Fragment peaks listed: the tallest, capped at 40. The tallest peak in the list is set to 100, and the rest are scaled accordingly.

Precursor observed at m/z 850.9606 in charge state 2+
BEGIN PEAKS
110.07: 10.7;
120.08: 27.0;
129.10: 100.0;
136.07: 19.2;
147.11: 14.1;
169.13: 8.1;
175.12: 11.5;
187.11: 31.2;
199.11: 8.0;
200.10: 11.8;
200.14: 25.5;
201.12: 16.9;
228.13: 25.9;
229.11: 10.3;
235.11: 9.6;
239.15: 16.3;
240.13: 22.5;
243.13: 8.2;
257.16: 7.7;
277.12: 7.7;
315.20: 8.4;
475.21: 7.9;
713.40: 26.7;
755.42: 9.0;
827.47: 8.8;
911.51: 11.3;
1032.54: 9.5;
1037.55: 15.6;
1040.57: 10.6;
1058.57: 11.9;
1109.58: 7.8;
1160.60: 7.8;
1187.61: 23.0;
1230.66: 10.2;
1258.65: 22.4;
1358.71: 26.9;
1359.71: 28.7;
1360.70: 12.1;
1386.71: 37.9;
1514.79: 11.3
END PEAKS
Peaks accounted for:
- y2 +PA, 187.11
- y3 +K, 315.20
- b6, 713.40
- b8 +PT, 911.51
- b9 +F, 1058.57
- b10 +E, 1187.61
- b11 +A, 1258.65
- b12 +Q, 1386.71
- b13 +K, 1514.79
- y11-H2O, 1230.66
- y12-H2O, 1358.71
- b9-H2O, 1040.57
- int PT, 199.11
- int AQ, 200.10
- int QK, 257.16
- int FE, 277.12
- int PTFE, 475.21
- F immonium, 120.08
- y12-H2O M+1, 1359.71
Possible identities:
- RPAQLFPTFEAQKPA: 99%
Modified residues: none
Formula: C79H121N21O21
Share of listed intensity explained: 47%
Cleavages seen: 7 of 14
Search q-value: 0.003
Neutral mass: 1699.907 Da
Peptide ends: one end was not made by the enzyme

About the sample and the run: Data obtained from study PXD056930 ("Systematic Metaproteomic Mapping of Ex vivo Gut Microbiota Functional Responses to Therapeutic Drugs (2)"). The sample: organism: human gut metagenome; material: feces (ex vivo cultured gut microbiota). Digestion of the proteins employed trypsin. The instrument was Orbitrap Exploris 480, and the fragmentation method was HCD.